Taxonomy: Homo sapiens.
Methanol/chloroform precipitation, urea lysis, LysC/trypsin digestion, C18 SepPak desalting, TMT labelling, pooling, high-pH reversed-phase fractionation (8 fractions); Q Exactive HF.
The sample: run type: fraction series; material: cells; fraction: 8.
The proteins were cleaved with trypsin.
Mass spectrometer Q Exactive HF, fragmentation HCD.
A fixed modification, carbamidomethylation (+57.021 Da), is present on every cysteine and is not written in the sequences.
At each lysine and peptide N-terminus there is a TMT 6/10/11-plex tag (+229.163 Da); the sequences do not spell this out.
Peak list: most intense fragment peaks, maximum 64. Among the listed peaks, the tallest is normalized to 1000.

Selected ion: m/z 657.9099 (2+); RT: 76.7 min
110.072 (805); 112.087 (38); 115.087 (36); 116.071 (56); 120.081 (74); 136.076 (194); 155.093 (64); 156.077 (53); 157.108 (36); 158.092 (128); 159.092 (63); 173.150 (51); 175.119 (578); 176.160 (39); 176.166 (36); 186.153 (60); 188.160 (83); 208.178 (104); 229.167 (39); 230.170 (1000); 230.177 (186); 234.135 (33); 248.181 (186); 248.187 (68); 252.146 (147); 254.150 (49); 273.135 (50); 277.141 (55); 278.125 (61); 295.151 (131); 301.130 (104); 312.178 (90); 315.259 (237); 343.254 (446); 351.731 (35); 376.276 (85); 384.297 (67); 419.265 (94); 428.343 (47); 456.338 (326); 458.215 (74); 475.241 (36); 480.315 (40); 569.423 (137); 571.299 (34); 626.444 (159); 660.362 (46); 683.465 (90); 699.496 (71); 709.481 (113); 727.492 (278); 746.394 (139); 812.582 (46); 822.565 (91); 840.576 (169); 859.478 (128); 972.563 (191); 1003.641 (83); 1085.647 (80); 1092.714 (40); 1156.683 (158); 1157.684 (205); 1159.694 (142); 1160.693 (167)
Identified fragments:
* 175.119 = y1
* 312.178 = y2
* 475.241 = y3
* 746.394 = y6
* 859.478 = y7
* 972.563 = y8
* 343.254 = b1
* 456.338 = b2
* 569.423 = b3
* 626.444 = b4
* 727.492 = b5
* 840.576 = b6
* 1003.641 = b7
* 157.108 = y1-H2O
* 158.092 = y1-NH3
* 295.151 = y2-NH3
* 458.215 = y3-NH3
* 571.299 = y4-NH3
* 709.481 = b5-H2O
* 822.565 = b6-H2O
* 315.259 = a1
* 428.343 = a2
* 699.496 = a5
* 812.582 = a6
* 273.135 = internal YH-CO
* 301.130 = internal YH
* 110.072 = immonium H
* 112.087 = immonium R-NH3
* 136.076 = immonium Y
* 230.170 = tag ion
Candidates, best first:
1. LLIGTLYHR	high, 99%
Error: +2.3 ppm
Share of listed intensity explained: 68%
Source protein: Serum paraoxonase/arylesterase 2 (PON2, Q15165)
Taxon: Homo sapiens
Neutral mass: 1313.805 Da